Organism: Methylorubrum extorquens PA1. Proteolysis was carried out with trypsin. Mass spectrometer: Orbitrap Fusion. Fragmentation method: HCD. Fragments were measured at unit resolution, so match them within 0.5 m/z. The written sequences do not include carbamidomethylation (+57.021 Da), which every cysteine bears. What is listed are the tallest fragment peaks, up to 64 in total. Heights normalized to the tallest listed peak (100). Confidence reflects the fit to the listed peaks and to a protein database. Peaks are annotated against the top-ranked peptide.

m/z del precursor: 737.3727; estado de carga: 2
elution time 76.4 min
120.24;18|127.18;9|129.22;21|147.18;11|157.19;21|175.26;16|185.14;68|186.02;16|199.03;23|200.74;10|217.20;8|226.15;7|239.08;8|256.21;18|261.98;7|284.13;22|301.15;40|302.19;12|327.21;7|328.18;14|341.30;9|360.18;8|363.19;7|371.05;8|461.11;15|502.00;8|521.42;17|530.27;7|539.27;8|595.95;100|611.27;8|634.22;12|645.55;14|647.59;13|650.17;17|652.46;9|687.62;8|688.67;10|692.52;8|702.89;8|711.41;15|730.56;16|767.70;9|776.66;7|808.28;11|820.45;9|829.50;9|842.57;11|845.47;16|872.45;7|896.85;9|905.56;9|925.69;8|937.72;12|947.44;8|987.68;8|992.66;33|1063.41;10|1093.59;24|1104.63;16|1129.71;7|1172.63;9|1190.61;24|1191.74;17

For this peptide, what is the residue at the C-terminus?
K (lysine).

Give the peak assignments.
imm(F) = 120.24; y1-H2O+ = 129.22; y1+ = 147.18; a2+ = 157.19; b2+ = 185.14; a3+ = 256.21; b3+ or y3-NH3+ = 284.13; y3+ = 301.15; b4-H2O+ = 363.19; y10++ = 595.95; y11++ = 645.55; y6+ = 730.56; y7+ = 845.47; y8+ = 992.66; y9+ = 1093.59; y10-H2O+ = 1172.63; y10+ = 1190.61; y10+ isotope = 1191.74

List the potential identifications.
{"LAVPTFDWNEPGK": "99%"}

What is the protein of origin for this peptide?
Efflux RND transporter permease subunit (KEC54_24260, A0AAX3WFM4), residues 691 to 703 (other genes whose proteins hold it: 2).

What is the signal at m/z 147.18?
The peak at m/z 147.18 belongs to y1+, i.e. the last residue (K), charge 1+.